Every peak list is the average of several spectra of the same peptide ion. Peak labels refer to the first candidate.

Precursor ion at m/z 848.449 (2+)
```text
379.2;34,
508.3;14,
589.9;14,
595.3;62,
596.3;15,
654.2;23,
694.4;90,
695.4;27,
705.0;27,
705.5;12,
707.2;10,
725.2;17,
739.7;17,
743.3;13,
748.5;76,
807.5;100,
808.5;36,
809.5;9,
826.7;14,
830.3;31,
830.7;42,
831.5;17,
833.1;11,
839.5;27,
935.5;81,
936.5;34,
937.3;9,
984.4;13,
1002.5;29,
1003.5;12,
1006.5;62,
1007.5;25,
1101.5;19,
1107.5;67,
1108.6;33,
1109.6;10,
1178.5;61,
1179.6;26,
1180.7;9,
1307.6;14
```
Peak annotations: 379.2 = y3; 508.3 = y4; 589.9 = y11²⁺; 595.3 = y5; 596.3 = y5 isotope; 654.2 = y12²⁺; 694.4 = y6; 695.4 = y6 isotope; 705.0 = y13²⁺; 743.3 = b8-H2O; 748.5 = y14²⁺; 807.5 = y7; 808.5 = y7 isotope; 839.5 = precursor-H2O²⁺; 935.5 = y8; 936.5 = y8 isotope; 984.4 = b10-H2O; 1002.5 = b10; 1003.5 = b10 isotope; 1006.5 = y9; 1007.5 = y9 isotope; 1101.5 = b11; 1107.5 = y10; 1108.6 = y10 isotope; 1178.5 = y11; 1179.6 = y11 isotope; 1307.6 = y12
Match: SLSTEATAKIVSEFGR
ID confidence: 0.99
Modified residues: none; Chemical formula: C73H122N20O26; Calculated mass: 1694.8839 Da; Organism: Escherichia coli

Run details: Sampled organism(s): Escherichia coli. Fragmentation method: CID. Fragment m/z values are accurate only to about 0.5.